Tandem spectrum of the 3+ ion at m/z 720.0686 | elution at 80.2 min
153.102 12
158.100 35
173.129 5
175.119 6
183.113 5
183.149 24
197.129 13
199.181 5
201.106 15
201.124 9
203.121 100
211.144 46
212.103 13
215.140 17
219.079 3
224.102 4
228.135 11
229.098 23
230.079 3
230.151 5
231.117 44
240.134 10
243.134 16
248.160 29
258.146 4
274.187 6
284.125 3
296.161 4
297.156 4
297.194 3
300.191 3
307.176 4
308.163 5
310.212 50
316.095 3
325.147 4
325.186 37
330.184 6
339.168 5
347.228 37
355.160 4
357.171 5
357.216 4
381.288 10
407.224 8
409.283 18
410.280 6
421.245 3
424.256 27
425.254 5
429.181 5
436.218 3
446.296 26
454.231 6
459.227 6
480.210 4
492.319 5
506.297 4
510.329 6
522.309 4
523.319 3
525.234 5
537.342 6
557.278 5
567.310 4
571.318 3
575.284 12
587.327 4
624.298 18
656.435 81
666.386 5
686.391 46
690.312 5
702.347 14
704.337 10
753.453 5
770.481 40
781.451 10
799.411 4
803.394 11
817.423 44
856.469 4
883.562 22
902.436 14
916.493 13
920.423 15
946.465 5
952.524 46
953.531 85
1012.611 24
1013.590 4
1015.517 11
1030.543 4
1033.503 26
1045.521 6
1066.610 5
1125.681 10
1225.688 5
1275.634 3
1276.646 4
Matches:
1. MVVEKDMSLLEINPLVVTK: 0.99
PTMs: none | Elemental formula: C96H168N22O29S2 | Error: +2.3 ppm | Explained intensity: 47% | Cleavages seen: 14 of 18 | Measured neutral mass: 2157.184 Da
Peak annotations: 248.160 (y2), 347.228 (y3), 446.296 (y4), 656.435 (y6), 770.481 (y7), 883.562 (y8), 1012.611 (y9), 1125.681 (y10), 231.117 (b2), 330.184 (b3), 459.227 (b4), 587.327 (b5), 702.347 (b6), 920.423 (b8), 1033.503 (b9), 1275.634 (b11), 230.151 (y2-H2O), 215.140 (y4-NH3++), 753.453 (y7-NH3), 203.121 (a2), 300.191 (VVT internal), 310.212 (PLV internal), 325.186 (INP internal), 357.216 (VEK internal), 409.283 (PLVV internal), 424.256 (NPLV internal), 454.231 (EINP internal), 510.329 (PLVVT internal), 1276.646 (b11 13C)

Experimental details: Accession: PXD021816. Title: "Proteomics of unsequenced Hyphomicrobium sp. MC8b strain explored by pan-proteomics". Species of origin: Hyphomicrobium sp. MC8b. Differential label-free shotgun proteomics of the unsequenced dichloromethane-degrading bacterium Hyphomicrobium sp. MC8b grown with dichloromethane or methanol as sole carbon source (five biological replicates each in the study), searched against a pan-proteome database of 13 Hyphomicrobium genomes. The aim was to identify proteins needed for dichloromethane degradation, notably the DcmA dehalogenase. Sample details: strain: MC8b; material: cells; medium: mineral minimal medium; time: exponential phase; genome: PRJEB40967. The protease used was trypsin. Tandem mass spectra were obtained on Q Exactive HF.